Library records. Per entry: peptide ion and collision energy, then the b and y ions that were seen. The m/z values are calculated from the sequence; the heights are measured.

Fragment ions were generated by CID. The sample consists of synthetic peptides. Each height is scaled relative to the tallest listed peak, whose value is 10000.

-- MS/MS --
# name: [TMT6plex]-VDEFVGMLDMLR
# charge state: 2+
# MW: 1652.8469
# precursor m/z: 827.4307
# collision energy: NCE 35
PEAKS
mz[288.203] = 200 "y2+"
mz[329.239] = 1600 "b1+"
mz[419.243] = 7402 "y3+"
mz[444.266] = 7798 "b2+"
mz[534.270] = 700 "y4+"
mz[573.308] = 3301 "b3+"
mz[647.354] = 1000 "y5+"
mz[720.377] = 4600 "b4+"
mz[778.395] = 700 "y6+"
mz[819.445] = 2900 "b5+"
mz[835.416] = 2400 "y7+"
mz[876.466] = 3899 "b6+"
mz[934.485] = 1899 "y8+"
mz[1007.507] = 3301 "b7+"
mz[1081.553] = 4299 "y9+"
mz[1120.591] = 1500 "b8+"
mz[1210.596] = 7402 "y10+"
mz[1235.618] = 10000 "b9+"
mz[1325.623] = 4099 "y11+"
mz[1366.658] = 1400 "b10+"
mz[1479.742] = 1100 "b11+"

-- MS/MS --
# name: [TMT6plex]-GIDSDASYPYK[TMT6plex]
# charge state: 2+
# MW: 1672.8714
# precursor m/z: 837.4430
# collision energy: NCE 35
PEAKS
mz[287.192] = 700 "b1+"
mz[376.276] = 2700 "y1+"
mz[400.276] = 1200 "b2+"
mz[443.747] = 200 "y5++"
mz[515.303] = 9902 "b3+"
mz[539.339] = 400 "y2+"
mz[602.335] = 600 "b4+"
mz[636.392] = 10000 "y3+"
mz[637.809] = 7900 "y9++"
mz[717.362] = 9502 "b5+"
mz[788.399] = 1200 "b6+"
mz[799.455] = 2000 "y4+"
mz[875.431] = 1500 "b7+"
mz[886.487] = 1000 "y5+"
mz[957.524] = 5200 "y6+"
mz[1038.494] = 2800 "b8+"
mz[1072.551] = 200 "y7+"
mz[1135.547] = 100 "b9+"
mz[1159.583] = 3301 "y8+"
mz[1274.610] = 400 "y9+"
mz[1298.610] = 400 "b10+"

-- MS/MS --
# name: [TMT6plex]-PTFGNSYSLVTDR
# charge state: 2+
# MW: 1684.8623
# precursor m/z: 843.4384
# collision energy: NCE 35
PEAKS
mz[290.146] = 357 "y2+"
mz[391.194] = 714 "y3+"
mz[428.271] = 2142 "b2+"
mz[470.740] = 1428 "y8++"
mz[490.262] = 714 "y4+"
mz[556.273] = 1428 "y10++"
mz[575.339] = 2500 "b3+"
mz[603.346] = 1071 "y5+"
mz[632.361] = 1071 "b4+"
mz[690.378] = 714 "y6+"
mz[746.403] = 3572 "b5+"
mz[833.435] = 2142 "b6+"
mz[853.441] = 1071 "y7+"
mz[940.473] = 2142 "y8+"
mz[996.499] = 2142 "b7+"
mz[1054.516] = 1428 "y9+"
mz[1083.531] = 2856 "b8+"
mz[1111.538] = 5713 "y10+"
mz[1196.615] = 3215 "b9+"
mz[1258.606] = 3572 "y11+"
mz[1295.683] = 2856 "b10+"
mz[1359.654] = 1071 "y12+"
mz[1396.731] = 714 "b11+"
mz[1511.758] = 10000 "b12+"

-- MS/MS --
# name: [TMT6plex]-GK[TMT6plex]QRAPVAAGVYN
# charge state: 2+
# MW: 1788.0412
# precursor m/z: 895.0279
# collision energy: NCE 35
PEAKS
mz[287.192] = 200 "b1+"
mz[395.193] = 200 "y3+"
mz[509.277] = 400 "y10++"
mz[523.251] = 700 "y5+"
mz[548.853] = 800 "b6++"
mz[573.307] = 200 "y11++"
mz[594.288] = 600 "y6+"
mz[598.387] = 3799 "b7++"
mz[633.906] = 6802 "b8++"
mz[644.450] = 1400 "b2+"
mz[669.424] = 6602 "b9++"
mz[693.357] = 200 "y7+"
mz[697.935] = 10000 "b10++"
mz[747.469] = 600 "b11++"
mz[751.936] = 800 "y12++"
mz[772.508] = 2000 "b3+"
mz[790.409] = 1400 "y8+"
mz[829.001] = 3899 "b12++"
mz[861.446] = 1300 "y9+"
mz[928.609] = 2600 "b4+"
mz[999.646] = 2400 "b5+"
mz[1017.548] = 1500 "y10+"
mz[1145.606] = 1000 "y11+"
mz[1195.768] = 1300 "b7+"
mz[1266.805] = 1200 "b8+"
mz[1337.842] = 900 "b9+"
mz[1394.863] = 600 "b10+"
mz[1502.864] = 300 "y12+"

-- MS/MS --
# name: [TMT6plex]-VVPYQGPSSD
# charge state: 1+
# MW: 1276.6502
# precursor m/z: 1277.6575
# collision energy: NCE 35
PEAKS
mz[405.162] = 300 "y4+"
mz[428.307] = 3701 "b2+"
mz[462.183] = 600 "y5+"
mz[525.360] = 200 "b3+"
mz[590.242] = 900 "y6+"
mz[688.423] = 2200 "b4+"
mz[753.305] = 400 "y7+"
mz[816.482] = 5801 "b5+"
mz[850.358] = 10000 "y8+"
mz[873.503] = 3401 "b6+"
mz[949.426] = 3501 "y9+"
mz[970.556] = 200 "b7+"
mz[1057.588] = 900 "b8+"
mz[1144.620] = 3501 "b9+"

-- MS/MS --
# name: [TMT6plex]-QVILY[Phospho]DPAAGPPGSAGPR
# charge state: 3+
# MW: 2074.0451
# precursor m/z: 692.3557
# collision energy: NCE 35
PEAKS
mz[272.172] = 100 "y2+"
mz[321.172] = 300 "y7++"
mz[329.193] = 500 "y3+"
mz[358.229] = 200 "b1+"
mz[369.698] = 6001 "y8++"
mz[398.209] = 1400 "y9++"
mz[400.230] = 800 "y4+"
mz[433.728] = 2000 "y10++"
mz[457.297] = 700 "b2+"
mz[469.246] = 700 "y11++"
mz[487.262] = 500 "y5+"
mz[517.773] = 3000 "y12++"
mz[544.284] = 1000 "y6+"
mz[570.381] = 2500 "b3+"
mz[575.286] = 1300 "y13++"
mz[641.337] = 10000 "y7+"
mz[683.465] = 7202 "b4+"
mz[738.389] = 5698 "y8+"
mz[753.343] = 800 "y15++"
mz[795.411] = 6299 "y9+"
mz[809.885] = 600 "y16++"
mz[859.419] = 600 "y17++"
mz[866.448] = 4299 "y10+"
mz[926.495] = 900 "b5+"
mz[937.485] = 900 "y11+"
mz[1034.538] = 100 "y12+"
mz[1041.522] = 3301 "b6+"
mz[1209.612] = 1100 "b8+"
mz[1280.649] = 700 "b9+"
mz[1337.670] = 1000 "b10+"

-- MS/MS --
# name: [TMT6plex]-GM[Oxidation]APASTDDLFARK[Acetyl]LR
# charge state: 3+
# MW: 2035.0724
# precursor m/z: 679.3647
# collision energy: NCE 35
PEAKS
mz[229.658] = 100 "y3++"
mz[287.192] = 200 "b1+"
mz[288.203] = 200 "y2+"
mz[307.708] = 100 "y4++"
mz[343.227] = 400 "y5++"
mz[416.761] = 300 "y6++"
mz[434.227] = 500 "b2+"
mz[458.309] = 500 "y3+"
mz[473.303] = 10000 "y7++"
mz[505.264] = 1100 "b3+"
mz[530.817] = 7500 "y8++"
mz[588.330] = 700 "y9++"
mz[602.317] = 200 "b4+"
mz[614.410] = 200 "y4+"
mz[638.854] = 400 "y10++"
mz[673.354] = 1700 "b5+"
mz[685.447] = 700 "y5+"
mz[717.889] = 400 "y12++"
mz[760.386] = 300 "b6+"
mz[766.415] = 1899 "y13++"
mz[789.893] = 500 "b13++"
mz[801.934] = 700 "y14++"
mz[832.515] = 300 "y6+"
mz[861.434] = 300 "b7+"
mz[875.451] = 1200 "y15++"
mz[931.488] = 3301 "b15++"
mz[945.599] = 300 "y7+"
mz[976.461] = 2200 "b8+"
mz[1091.488] = 2600 "b9+"
mz[1204.572] = 400 "b10+"

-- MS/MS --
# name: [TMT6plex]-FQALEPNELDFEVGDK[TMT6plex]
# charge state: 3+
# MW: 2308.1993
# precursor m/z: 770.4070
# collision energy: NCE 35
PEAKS
mz[376.276] = 3294 "y1+"
mz[377.239] = 706 "b1+"
mz[462.255] = 235 "y6++"
mz[491.303] = 3647 "y2+"
mz[505.297] = 588 "b2+"
mz[519.769] = 118 "y7++"
mz[548.324] = 10000 "y3+"
mz[576.334] = 824 "b3+"
mz[640.832] = 235 "y9++"
mz[647.393] = 4118 "y4+"
mz[689.418] = 3059 "b4+"
mz[697.854] = 235 "y10++"
mz[746.380] = 2000 "y11++"
mz[776.435] = 824 "y5+"
mz[810.901] = 235 "y12++"
mz[818.461] = 5997 "b5+"
mz[867.443] = 824 "y13++"
mz[902.962] = 118 "y14++"
mz[923.504] = 588 "y6+"
mz[966.991] = 235 "y15++"
mz[1029.557] = 353 "b7+"
mz[1038.531] = 588 "y7+"
mz[1158.599] = 588 "b8+"
mz[1271.683] = 588 "b9+"
mz[1386.710] = 941 "b10+"
mz[1533.779] = 118 "b11+"

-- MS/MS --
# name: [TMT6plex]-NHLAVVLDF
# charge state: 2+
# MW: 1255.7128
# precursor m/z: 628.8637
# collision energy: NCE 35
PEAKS
mz[281.113] = 400 "y2+"
mz[333.200] = 1100 "b4++"
mz[344.213] = 100 "b1+"
mz[382.734] = 3401 "b5++"
mz[394.197] = 400 "y3+"
mz[432.269] = 5400 "b6++"
mz[481.272] = 500 "b2+"
mz[488.811] = 2200 "b7++"
mz[493.266] = 500 "y4+"
mz[546.324] = 10000 "b8++"
mz[592.334] = 800 "y5+"
mz[594.356] = 400 "b3+"
mz[665.393] = 600 "b4+"
mz[764.462] = 1700 "b5+"
mz[863.530] = 1700 "b6+"
mz[913.514] = 200 "y8+"
mz[976.614] = 300 "b7+"

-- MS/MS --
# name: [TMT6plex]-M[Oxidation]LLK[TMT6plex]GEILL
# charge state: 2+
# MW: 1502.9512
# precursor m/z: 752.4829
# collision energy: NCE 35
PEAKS
mz[377.206] = 400 "b1+"
mz[480.819] = 900 "b4++"
mz[490.290] = 400 "b2+"
mz[509.330] = 200 "b5++"
mz[573.852] = 5098 "b6++"
mz[603.374] = 400 "b3+"
mz[630.393] = 7300 "b7++"
mz[686.936] = 10000 "b8++"
mz[901.592] = 1000 "y6+"
mz[960.632] = 100 "b4+"
mz[1014.676] = 800 "y7+"
mz[1127.760] = 1100 "y8+"
mz[1146.696] = 100 "b6+"

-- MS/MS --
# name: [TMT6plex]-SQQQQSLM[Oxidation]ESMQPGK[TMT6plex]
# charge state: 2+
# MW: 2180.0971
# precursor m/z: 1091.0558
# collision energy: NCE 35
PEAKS
mz[376.276] = 1282 "y1+"
mz[433.297] = 513 "y2+"
mz[445.261] = 513 "b2+"
mz[530.350] = 10000 "y3+"
mz[573.319] = 1025 "b3+"
mz[658.409] = 1025 "y4+"
mz[701.378] = 1282 "b4+"
mz[789.449] = 769 "y5+"
mz[804.900] = 256 "y12++"
mz[829.437] = 3076 "b5+"
mz[876.481] = 2820 "y6+"
mz[916.469] = 1794 "b6+"
mz[1005.524] = 1538 "y7+"
mz[1029.553] = 3076 "b7+"
mz[1152.559] = 769 "y8+"
mz[1176.588] = 769 "b8+"
mz[1265.643] = 513 "y9+"
mz[1305.631] = 1538 "b9+"
mz[1352.675] = 1025 "y10+"
mz[1392.663] = 513 "b10+"
mz[1480.734] = 513 "y11+"
mz[1523.703] = 769 "b11+"
mz[1608.792] = 256 "y12+"
mz[1651.762] = 4358 "b12+"
mz[1736.851] = 256 "y13+"
mz[1805.836] = 256 "b14+"